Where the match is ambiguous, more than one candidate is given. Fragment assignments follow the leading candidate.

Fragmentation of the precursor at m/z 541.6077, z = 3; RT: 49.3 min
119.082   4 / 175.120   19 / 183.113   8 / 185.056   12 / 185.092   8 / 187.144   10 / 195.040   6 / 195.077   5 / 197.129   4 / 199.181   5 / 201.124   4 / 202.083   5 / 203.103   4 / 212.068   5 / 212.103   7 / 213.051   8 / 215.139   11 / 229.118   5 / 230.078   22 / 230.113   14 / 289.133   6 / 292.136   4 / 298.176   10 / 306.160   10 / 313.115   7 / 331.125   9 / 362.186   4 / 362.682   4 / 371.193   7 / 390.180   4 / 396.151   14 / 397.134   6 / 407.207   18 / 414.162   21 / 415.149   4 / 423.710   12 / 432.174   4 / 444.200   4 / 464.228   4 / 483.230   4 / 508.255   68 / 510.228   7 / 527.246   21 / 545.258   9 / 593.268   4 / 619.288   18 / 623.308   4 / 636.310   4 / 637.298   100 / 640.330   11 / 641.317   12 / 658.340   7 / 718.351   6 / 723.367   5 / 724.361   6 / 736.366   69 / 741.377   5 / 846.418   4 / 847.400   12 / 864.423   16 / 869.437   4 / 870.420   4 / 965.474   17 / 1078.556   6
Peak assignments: {"y1 +R": 175.120, "y2 +M": 306.160, "y3 +T": 407.207, "y4 +T": 508.255, "y5 +Q[+0.9840]": 637.298, "y6 +V": 736.366, "y7 +Q": 864.423, "y8 +T": 965.474, "y9 +L": 1078.556, "b2 +DN": 230.078, "b3 +T": 331.125, "b4 +T": 432.174, "b5 +L": 545.258, "b6 +L": 658.340, "y2-NH3": 289.133, "y3-NH3": 390.180, "y5-H2O": 619.288, "y6-H2O": 718.351, "y7-H2O": 846.418, "y7-NH3": 847.400, "y7-H2O++": 423.710, "b2-H2O": 212.068, "b2-NH3": 213.051, "b3-H2O": 313.115, "b4-H2O": 414.162, "b4-NH3": 415.149, "b5-H2O": 527.246, "b6-H2O": 640.330, "b6-NH3": 641.317, "b7-H2O": 741.377, "b8-H2O": 869.437, "b8-NH3": 870.420, "a2": 202.083, "internal-TT-H2O": 185.092, "internal-TL-CO": 187.144, "internal-TL-H2O": 197.129, "internal-VQ[+0.9840]-CO": 201.124, "internal-TT": 203.103, "internal-TQ-H2O": 212.103, "internal-TL": 215.139, "internal-VQ[+0.9840]": 229.118, "internal-TQ": 230.113}
Suggested sequence: DNTTLLTQVQ[+0.9840]TTMR (99%)
Modified residues: deamidation on Q10 | Chemical formula: C66H115N19O26S | Calculated monoisotopic mass: 1621.7981 Da | Bond coverage: 12 of 13 | Protein: Dynactin subunit 2 (DCTN2, Q13561) | Residues: 366-379 | Order not shown by the fragments: D1-N2

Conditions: The sample comes from Homo sapiens. The protease here was trypsin. Fragmentation was carried out by HCD.